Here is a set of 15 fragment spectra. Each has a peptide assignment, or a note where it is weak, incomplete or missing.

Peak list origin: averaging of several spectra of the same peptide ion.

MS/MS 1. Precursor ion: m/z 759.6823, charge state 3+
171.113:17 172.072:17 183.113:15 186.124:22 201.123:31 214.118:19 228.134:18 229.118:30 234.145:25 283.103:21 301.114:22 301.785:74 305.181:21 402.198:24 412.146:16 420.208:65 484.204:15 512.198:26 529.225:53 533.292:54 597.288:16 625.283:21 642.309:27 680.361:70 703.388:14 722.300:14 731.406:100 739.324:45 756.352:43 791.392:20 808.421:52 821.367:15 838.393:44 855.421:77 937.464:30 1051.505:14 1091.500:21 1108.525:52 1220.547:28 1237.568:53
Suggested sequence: LGEY(+79.97)NIDVLEGGEQFIDASK - 90%
Fragment assignments:
680.361  y6
420.208  y4
533.292  y5
808.421  y7
937.464  y8
234.145  y2
402.198  y4-H2O
305.181  y3
791.392  y7-NH3
171.113  b2
1051.505  y10

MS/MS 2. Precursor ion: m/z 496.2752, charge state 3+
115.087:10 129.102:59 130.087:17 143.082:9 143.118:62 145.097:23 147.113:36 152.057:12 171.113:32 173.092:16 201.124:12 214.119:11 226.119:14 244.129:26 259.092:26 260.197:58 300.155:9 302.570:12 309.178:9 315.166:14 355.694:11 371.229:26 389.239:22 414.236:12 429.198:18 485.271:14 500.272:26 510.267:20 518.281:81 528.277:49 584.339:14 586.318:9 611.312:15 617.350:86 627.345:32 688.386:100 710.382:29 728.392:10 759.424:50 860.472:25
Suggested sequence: (+43.01)-GIDKAVTAAVEELK - 95%
Fragment assignments:
688.386  y6
617.350  y5
518.281  y4
143.118  internal AV-CO
129.102  y1-H2O
260.197  y2
759.424  y7
528.277  b5
147.113  y1
627.345  b6
171.113  internal AV
710.382  b7-H2O
244.129  internal DK
500.272  y4-H2O
259.092  internal EE
371.229  y3-H2O
860.472  y8
145.097  internal TA-CO
389.239  y3
510.267  b5-H2O
429.198  internal AVEE
130.087  y1-NH3
173.092  internal TA
315.166  internal DKA
485.271  b10++
414.236  internal DKAV
201.124  internal VT
214.119  b2
355.694  b7-H2O++
728.392  b7
115.087  internal AA-CO
300.155  internal AVE
309.178  y5++
143.082  internal AA

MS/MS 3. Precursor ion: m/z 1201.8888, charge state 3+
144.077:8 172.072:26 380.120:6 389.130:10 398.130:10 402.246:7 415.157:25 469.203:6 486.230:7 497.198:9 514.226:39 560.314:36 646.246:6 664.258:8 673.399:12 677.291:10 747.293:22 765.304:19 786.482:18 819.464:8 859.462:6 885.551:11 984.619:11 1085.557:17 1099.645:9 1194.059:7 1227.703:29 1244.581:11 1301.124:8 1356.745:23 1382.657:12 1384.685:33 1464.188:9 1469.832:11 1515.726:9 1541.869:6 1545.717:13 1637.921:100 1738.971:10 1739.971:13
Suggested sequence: (+43.01)-QENVYYYITTLNENYHMPAMPEGAEEGIRK - 90%
Fragment assignments:
514.226  b4
1384.685  y13
172.072  b1
415.157  b3
1085.557  y10
1545.717  b12
1382.657  y24++
1244.581  y22++
677.291  b5
398.130  b3-NH3
1464.188  y25++
497.198  b4-NH3
1515.726  y14
1301.124  y23++
144.077  a1
486.230  a4
1194.059  y21++
859.462  y8

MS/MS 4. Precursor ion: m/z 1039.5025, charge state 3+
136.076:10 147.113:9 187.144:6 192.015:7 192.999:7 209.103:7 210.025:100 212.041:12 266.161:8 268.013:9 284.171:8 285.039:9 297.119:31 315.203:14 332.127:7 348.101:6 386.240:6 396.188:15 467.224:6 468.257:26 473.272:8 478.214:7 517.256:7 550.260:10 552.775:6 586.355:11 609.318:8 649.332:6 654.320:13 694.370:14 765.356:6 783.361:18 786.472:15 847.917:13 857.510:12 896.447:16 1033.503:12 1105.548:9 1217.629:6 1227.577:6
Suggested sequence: MLYDKSLERDNC(+57.02)GFGLIAHIEGEPSHK - 90%
Fragment assignments:
468.257  y4
783.361  y7
896.447  y8
694.370  y13++
654.320  y6
1033.503  y9
136.076  imm(Y)
147.113  y1
609.318  y11++
266.161  y2-H2O
284.171  y2
517.256  y9++
765.356  y7-H2O
552.775  y10++
1217.629  y11

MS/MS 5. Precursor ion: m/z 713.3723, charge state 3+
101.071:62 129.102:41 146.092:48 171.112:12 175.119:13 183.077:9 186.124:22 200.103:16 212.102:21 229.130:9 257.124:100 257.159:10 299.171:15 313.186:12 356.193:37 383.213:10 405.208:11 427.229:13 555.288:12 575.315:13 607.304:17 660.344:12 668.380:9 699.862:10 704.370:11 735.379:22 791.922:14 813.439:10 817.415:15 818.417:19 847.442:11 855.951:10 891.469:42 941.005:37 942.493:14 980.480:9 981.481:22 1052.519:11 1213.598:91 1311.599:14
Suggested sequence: (+58.01)-AQVAQIAGKPSSEVSMIHAR - 99%
Fragment assignments:
1213.598  y11
101.071  imm(Q)
891.469  y17++
941.005  y18++
735.379  y14++
607.304  y11++
299.171  internal QVA
791.922  y15++
175.119  y1
427.229  internal QVAQ
313.186  internal AQI
847.442  y16-NH3++
383.213  y3
257.159  internal AGK
855.951  y16++
813.439  y7
699.862  y13++
229.130  y2-NH3

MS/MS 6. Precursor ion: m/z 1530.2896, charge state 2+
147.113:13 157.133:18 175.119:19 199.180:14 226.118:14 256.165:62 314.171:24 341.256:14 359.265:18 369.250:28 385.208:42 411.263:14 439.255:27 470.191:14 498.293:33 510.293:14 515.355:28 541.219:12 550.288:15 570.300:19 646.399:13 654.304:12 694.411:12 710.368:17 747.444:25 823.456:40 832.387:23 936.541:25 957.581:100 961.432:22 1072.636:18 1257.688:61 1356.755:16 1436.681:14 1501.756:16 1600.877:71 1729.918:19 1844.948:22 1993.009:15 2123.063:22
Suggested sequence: AIALEPDLIMF(+0.98)DEPFVGQDPITMGVLVK - 99%
Fragment assignments:
957.581  y9
1600.877  y15
256.165  b3
1257.688  y12
823.456  b8
498.293  b5
369.250  b4
515.355  y5
439.255  internal PDLI
747.444  y7
936.541  b9
314.171  internal ALE
1844.948  y17
1729.918  y16
570.300  internal PDLIM
359.265  y3
157.133  a2
710.368  b7
1356.755  y13
1993.009  y18
341.256  y3-H2O
646.399  y6
147.113  y1

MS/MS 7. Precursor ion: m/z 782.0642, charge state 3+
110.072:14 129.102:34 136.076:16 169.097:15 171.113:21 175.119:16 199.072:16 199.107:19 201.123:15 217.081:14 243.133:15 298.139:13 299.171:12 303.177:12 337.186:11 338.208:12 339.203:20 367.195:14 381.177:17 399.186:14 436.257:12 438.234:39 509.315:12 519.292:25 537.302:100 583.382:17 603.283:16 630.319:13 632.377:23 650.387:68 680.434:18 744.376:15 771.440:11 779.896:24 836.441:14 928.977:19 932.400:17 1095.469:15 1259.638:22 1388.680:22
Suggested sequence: ESVTAGQLAVEN(+0.98)GHYVVETLAR - 90%
Fragment assignments:
779.896  y14++
1388.680  y12
1259.638  y11
928.977  y17++
175.119  y1
136.076  imm(Y)
199.072  b2-H2O
744.376  y13++
836.441  y15++
110.072  imm(H)
399.186  b4-H2O
217.081  b2
298.139  b3-H2O
630.319  y11++
299.171  internal GQL

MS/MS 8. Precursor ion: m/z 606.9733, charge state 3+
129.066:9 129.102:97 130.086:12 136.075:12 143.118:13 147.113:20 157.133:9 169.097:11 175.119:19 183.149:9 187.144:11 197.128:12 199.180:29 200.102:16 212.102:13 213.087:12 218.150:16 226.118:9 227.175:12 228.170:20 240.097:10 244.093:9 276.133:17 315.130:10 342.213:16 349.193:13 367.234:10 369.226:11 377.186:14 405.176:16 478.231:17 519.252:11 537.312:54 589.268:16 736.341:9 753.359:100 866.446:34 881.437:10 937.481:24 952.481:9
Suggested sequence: VKNPDAQ(+0.98)QAIFQEMAK - 50% / VKNPDAQQ(+0.98)AIFQEMAK - 45%
Fragment assignments (top candidate):
753.359  y6
129.102  y1-H2O
866.446  y7
937.481  y8
147.113  y1
228.170  b2
276.133  internal FQ
478.231  y4
589.268  y5-NH3
405.176  internal FQE
200.102  internal QA
342.213  b3
218.150  y2
377.186  y6++
349.193  y3
212.102  internal NP
213.087  internal PD
130.086  y1-NH3

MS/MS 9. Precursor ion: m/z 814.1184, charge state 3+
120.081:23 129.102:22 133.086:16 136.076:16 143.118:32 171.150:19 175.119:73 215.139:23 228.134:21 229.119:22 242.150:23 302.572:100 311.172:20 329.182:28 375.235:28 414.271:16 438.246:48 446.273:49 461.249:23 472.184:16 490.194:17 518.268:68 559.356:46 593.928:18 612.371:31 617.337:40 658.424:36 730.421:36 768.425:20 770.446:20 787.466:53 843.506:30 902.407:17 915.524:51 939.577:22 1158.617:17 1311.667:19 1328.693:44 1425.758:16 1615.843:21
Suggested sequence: AVITGLGIVSSIGNNQ(+0.98)QEVLASLR - 60% / AVITGLGIVSSIGNN(+0.98)QQEVLASLR - 25%
Fragment assignments (top candidate):
175.119  y1
787.466  y7
915.524  y8
446.273  y4
559.356  y5
658.424  y6
143.118  a2
612.371  b7
329.182  internal TGLG
375.235  y3
228.134  internal GLG
770.446  y7-NH3
1311.667  y12-H2O
1158.617  y10

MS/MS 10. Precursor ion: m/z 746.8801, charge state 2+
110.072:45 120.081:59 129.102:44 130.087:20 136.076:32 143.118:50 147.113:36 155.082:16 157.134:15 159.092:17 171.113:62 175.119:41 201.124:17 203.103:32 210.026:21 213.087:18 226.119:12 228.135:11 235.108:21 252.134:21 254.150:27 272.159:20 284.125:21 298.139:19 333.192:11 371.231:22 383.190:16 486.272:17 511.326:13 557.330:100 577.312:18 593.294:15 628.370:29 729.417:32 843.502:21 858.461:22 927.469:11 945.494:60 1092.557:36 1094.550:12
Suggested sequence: VATEFSETAPAT(+27.99)LK - 99%
Fragment assignments:
557.330  y5
171.113  b2
945.494  y9
120.081  imm(F)
143.118  a2
129.102  y1-H2O
147.113  y1
1092.557  y10
729.417  y7
628.370  y6
254.150  b3-H2O
371.231  y3-H2O
858.461  y8
235.108  internal FS
272.159  b3
130.087  y1-NH3
298.139  internal PAT(+27.99)
383.190  b4-H2O
927.469  y9-H2O

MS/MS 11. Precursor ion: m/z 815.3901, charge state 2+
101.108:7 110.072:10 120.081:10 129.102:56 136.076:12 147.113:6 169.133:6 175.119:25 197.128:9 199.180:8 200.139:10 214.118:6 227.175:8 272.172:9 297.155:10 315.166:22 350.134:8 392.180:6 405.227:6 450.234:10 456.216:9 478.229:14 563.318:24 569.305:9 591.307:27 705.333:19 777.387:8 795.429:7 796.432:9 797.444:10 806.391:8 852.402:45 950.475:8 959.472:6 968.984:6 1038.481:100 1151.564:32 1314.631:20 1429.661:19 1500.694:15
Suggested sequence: KADYIWF(+0.98)NGEMVR - 99%
Fragment assignments:
591.307  b5
175.119  y1
563.318  a5
315.166  b3
705.333  y6
478.229  b4
136.076  imm(Y)
450.234  a4
200.139  b2
120.081  imm(F)
297.155  b3-H2O
806.391  p-H2O++
350.134  internal ADY
777.387  b6
101.108  a1
405.227  y3
392.180  internal DYI

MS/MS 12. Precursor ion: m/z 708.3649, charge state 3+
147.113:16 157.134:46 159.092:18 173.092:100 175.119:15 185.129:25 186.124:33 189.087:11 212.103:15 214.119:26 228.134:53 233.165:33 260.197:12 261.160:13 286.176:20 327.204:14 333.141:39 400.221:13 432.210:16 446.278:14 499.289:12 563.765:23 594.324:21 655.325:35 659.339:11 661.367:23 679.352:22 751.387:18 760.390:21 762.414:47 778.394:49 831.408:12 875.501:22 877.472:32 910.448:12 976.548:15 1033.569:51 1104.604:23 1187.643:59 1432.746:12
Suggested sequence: TALNVSGSMT(+57.02)AGTLTSQWLK - 99%
Fragment assignments:
173.092  b2
1033.569  y9
762.414  y6
1104.604  y10
661.367  y5
875.501  y7
760.390  y14-H2O++
286.176  b3
159.092  imm(W)
147.113  y1
976.548  y8
327.204  internal LNV
446.278  y3
400.221  b4
910.448  y17-H2O++
260.197  y2
499.289  b5

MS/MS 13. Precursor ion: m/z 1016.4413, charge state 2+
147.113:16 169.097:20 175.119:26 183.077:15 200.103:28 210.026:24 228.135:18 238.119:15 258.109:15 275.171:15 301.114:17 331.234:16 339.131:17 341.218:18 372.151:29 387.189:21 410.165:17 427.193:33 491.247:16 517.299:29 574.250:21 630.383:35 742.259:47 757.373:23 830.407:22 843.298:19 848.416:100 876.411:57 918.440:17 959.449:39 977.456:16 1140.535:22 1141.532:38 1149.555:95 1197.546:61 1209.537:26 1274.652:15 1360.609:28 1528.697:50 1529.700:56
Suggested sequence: AQGDMPAYGY(+28.99)TPPYTDGAK - 90%
Fragment assignments:
848.416  y8
1529.700  y14
372.151  b4
200.103  b2
830.407  y8-H2O
574.250  internal PPYTD
301.114  internal QGD
491.247  y5
147.113  y1
275.171  y3
183.077  b2-NH3

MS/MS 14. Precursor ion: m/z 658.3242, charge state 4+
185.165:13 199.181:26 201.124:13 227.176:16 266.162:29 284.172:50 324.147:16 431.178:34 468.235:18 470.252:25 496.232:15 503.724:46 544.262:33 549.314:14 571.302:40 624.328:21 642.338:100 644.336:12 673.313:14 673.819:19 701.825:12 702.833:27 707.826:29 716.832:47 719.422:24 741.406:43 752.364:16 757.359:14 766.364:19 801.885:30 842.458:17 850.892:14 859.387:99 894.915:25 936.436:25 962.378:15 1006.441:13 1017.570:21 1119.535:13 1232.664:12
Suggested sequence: SSVDILVPD(+79.97)LPESVADATVATWHK - 90%
Fragment assignments:
642.338  y5
284.172  y2
741.406  y6
571.302  y4
266.162  y2-H2O
470.252  y3
624.328  y5-H2O
842.458  y7
496.232  internal ATWH
1119.535  b10

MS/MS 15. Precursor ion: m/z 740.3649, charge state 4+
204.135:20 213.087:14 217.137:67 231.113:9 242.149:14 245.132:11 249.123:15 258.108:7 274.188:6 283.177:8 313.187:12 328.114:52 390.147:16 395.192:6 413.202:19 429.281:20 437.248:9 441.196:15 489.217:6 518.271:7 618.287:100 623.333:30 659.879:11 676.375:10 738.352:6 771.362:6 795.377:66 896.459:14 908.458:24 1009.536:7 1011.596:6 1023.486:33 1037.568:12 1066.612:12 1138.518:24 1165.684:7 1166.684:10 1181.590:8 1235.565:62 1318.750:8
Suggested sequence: EFMVVGKDDGLSDSC(+57.02)PALSVQFFPGKK - 60%
Fragment assignments:
429.281  y4
390.147  b3-H2O
249.123  a2
1037.568  y9
659.879  y12++
1318.750  y12
489.217  b4-H2O

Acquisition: Species of origin: Escherichia coli. Fragmentation | HCD.